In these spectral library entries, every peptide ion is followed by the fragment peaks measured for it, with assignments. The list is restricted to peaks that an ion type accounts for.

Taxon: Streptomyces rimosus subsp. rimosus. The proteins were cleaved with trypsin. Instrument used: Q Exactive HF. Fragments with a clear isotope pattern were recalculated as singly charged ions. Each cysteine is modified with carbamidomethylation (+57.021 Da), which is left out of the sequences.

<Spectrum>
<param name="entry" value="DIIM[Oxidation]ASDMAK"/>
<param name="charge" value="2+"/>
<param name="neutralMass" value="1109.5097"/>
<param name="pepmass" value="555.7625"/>
<mz>84.082 86.097 104.053 129.103 130.087 147.113 200.140 201.124 211.108 218.151 229.118 342.202 349.192 551.250 622.287 705.324 769.322 818.411</mz>
<intensity>12 100 4 20 7 14 9 43 5 5 18 6 4 5 10 12 11 9</intensity>
<ann>"immonium K-NH3" "immonium L/I" "immonium M" "y1-H2O" "y1-NH3" "y1" "y2-H2O" "a2" "b2-H2O" "y2" "b2" "b3" "y3" "y5" "y6" "y7-CH4SO" "y7" "y8-CH4SO"</ann>
</Spectrum>
Assignment confidence: almost certain

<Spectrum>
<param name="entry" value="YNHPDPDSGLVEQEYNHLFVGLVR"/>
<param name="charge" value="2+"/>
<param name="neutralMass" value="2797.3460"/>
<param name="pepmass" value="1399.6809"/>
<mz>213.088 235.119 250.119 274.187 350.146 397.165 398.144 415.173 444.294 543.365 610.231 627.251 690.434 803.518 839.337 926.349 940.583 1054.621 1167.545 1195.560 1217.681 1309.641 1346.730 1390.686 1457.766 1474.792 1603.841 1702.917 1960.025 2155.087 2287.131 2355.056 2366.157 2521.249</mz>
<intensity>9 10 12 11 13 30 9 88 35 12 15 100 29 18 24 7 11 13 8 11 20 7 11 32 8 30 34 25 53 28 19 8 25 82</intensity>
<ann>"int. PD" "int. HP" "a2" "y2" "int. HPD" "b3-H2O" "b3-NH3" "b3" "y4" "y5" "b5-NH3" "b5" "y6" "y7" "b7" "b8" "y8" "y9" "a11" "b11" "y10" "y23-NH3^2" "y11" "parent-H2O^2" "y12-NH3" "y12" "y13" "y14" "y17" "y19-NH3" "y20" "b20" "y21-H2O" "y22"</ann>
</Spectrum>
Assignment confidence: almost certain

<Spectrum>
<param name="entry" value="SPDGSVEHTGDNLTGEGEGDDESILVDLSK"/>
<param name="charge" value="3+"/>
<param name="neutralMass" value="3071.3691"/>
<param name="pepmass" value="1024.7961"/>
<mz>213.087 234.145 244.094 300.119 347.230 357.141 462.257 525.230 561.326 674.410 696.808 725.315 787.494 874.527 910.391 1003.577 1082.438 1118.598 1178.468 1196.480 1233.623 1281.571 1290.646 1297.568 1309.565 1392.604 1410.618 1419.681 1467.633 1476.711 1578.668 1596.683 1653.699 1662.773 1763.818 2267.893</mz>
<intensity>10 29 10 14 20 8 82 8 45 75 14 16 22 43 16 26 32 39 22 97 27 48 94 9 79 28 40 27 22 100 10 36 9 64 29 9</intensity>
<ann>"int. PD" "y2" "int. GEG" "b3" "y3" "b4" "y4" "b6-H2O" "y5" "y6" "b14-H2O^2" "b15-H2O^2" "y7" "y8" "b9" "y9" "b11" "y10" "b12-H2O" "b12" "y11" "a13" "y12" "b26-NH3^2" "b13" "b14-H2O" "b14" "y13" "b15" "y14" "b16-H2O" "b16" "b17" "y16" "y17" "b23-H2O"</ann>
</Spectrum>
Assignment confidence: almost certain

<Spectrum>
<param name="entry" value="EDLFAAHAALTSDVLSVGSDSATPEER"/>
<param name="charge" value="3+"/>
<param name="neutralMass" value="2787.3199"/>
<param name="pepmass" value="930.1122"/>
<mz>201.124 245.077 260.124 304.114 304.162 358.159 530.258 631.306 702.343 784.361 789.376 855.401 904.402 926.438 991.434 1021.513 1030.445 1039.522 1048.455 1122.568 1140.567 1147.523 1234.559 1324.619 1342.629 1347.647 1441.699 1554.776 1623.799</mz>
<intensity>4 5 4 6 11 7 48 18 12 5 32 11 15 16 26 6 9 23 100 13 12 18 32 11 66 9 25 11 9</intensity>
<ann>"int. LS" "b2" "int. SAT" "int. TSD" "y2" "b3" "y4" "y5" "y6" "b7" "y7" "b8" "y8" "b9" "y9" "b10-H2O" "y10-H2O" "b10" "y10" "b11-H2O" "b11" "y11" "y12" "b13-H2O" "b13" "y13" "b14" "b15" "b16-H2O"</ann>
</Spectrum>
Assignment confidence: almost certain